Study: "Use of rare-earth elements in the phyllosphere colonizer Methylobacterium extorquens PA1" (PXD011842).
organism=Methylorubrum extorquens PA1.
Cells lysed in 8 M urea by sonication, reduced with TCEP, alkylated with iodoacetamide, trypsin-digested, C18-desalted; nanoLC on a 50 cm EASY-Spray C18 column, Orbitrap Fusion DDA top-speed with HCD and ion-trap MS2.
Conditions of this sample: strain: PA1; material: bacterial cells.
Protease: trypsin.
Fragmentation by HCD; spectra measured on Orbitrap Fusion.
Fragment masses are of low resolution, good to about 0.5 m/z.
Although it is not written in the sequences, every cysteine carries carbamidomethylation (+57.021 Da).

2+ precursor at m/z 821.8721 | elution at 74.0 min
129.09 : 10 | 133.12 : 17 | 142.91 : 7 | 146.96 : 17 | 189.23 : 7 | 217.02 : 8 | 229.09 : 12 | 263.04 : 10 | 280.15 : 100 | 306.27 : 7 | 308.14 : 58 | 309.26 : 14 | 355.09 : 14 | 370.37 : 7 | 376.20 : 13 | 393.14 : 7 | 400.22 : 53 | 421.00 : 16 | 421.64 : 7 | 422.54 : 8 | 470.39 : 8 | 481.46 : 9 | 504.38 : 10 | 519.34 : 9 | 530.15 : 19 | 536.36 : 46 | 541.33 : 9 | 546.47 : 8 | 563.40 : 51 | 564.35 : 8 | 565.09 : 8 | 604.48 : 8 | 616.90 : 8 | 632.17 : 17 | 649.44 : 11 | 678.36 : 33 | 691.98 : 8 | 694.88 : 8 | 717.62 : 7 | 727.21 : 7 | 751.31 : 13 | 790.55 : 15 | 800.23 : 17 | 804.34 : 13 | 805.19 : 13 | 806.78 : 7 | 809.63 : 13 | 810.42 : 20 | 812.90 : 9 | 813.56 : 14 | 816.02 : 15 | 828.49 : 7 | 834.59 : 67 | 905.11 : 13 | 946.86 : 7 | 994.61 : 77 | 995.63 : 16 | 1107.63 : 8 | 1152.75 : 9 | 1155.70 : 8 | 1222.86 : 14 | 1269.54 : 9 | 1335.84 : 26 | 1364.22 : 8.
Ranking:
  CFIDICGVDYPQR: secure
Chemical formula: C71H107N19O22S2
Precursor error: +1.0 ppm
Matched intensity: 56%
Bonds covered: 8 of 12
Source protein: NADH-quinone oxidoreductase subunit C (nuoC, A9W1N1)
Position in protein: 75-87
Organism: Methylorubrum extorquens
Peak assignments:
129.09 : 10 (n/a) | 133.12 : 17 (a1+) | 142.91 : 7 (n/a) | 146.96 : 17 (n/a) | 189.23 : 7 (n/a) | 217.02 : 8 (n/a) | 229.09 : 12 (n/a) | 263.04 : 10 (n/a) | 280.15 : 100 (a2+) | 306.27 : 7 (n/a) | 308.14 : 58 (b2+) | 309.26 : 14 (n/a) | 355.09 : 14 (n/a) | 370.37 : 7 (n/a) | 376.20 : 13 (n/a) | 393.14 : 7 (a3+) | 400.22 : 53 (y3+) | 421.00 : 16 (n/a) | 421.64 : 7 (n/a) | 422.54 : 8 (n/a) | 470.39 : 8 (n/a) | 481.46 : 9 (n/a) | 504.38 : 10 (n/a) | 519.34 : 9 (n/a) | 530.15 : 19 (n/a) | 536.36 : 46 (b4+) | 541.33 : 9 (n/a) | 546.47 : 8 (y4-NH3+) | 563.40 : 51 (y4+) | 564.35 : 8 (y4+ 13C) | 565.09 : 8 (n/a) | 604.48 : 8 (n/a) | 616.90 : 8 (n/a) | 632.17 : 17 (n/a) | 649.44 : 11 (b5+) | 678.36 : 33 (y5+) | 691.98 : 8 (n/a) | 694.88 : 8 (n/a) | 717.62 : 7 (n/a) | 727.21 : 7 (n/a) | 751.31 : 13 (n/a) | 790.55 : 15 (n/a) | 800.23 : 17 (n/a) | 804.34 : 13 (n/a) | 805.19 : 13 (n/a) | 806.78 : 7 (n/a) | 809.63 : 13 (b6+) | 810.42 : 20 (n/a) | 812.90 : 9 (parent-H2O++) | 813.56 : 14 (n/a) | 816.02 : 15 (n/a) | 828.49 : 7 (n/a) | 834.59 : 67 (y7+) | 905.11 : 13 (n/a) | 946.86 : 7 (n/a) | 994.61 : 77 (y8+) | 995.63 : 16 (y8+ 13C) | 1107.63 : 8 (y9+) | 1152.75 : 9 (n/a) | 1155.70 : 8 (n/a) | 1222.86 : 14 (y10+) | 1269.54 : 9 (n/a) | 1335.84 : 26 (y11+) | 1364.22 : 8 (n/a).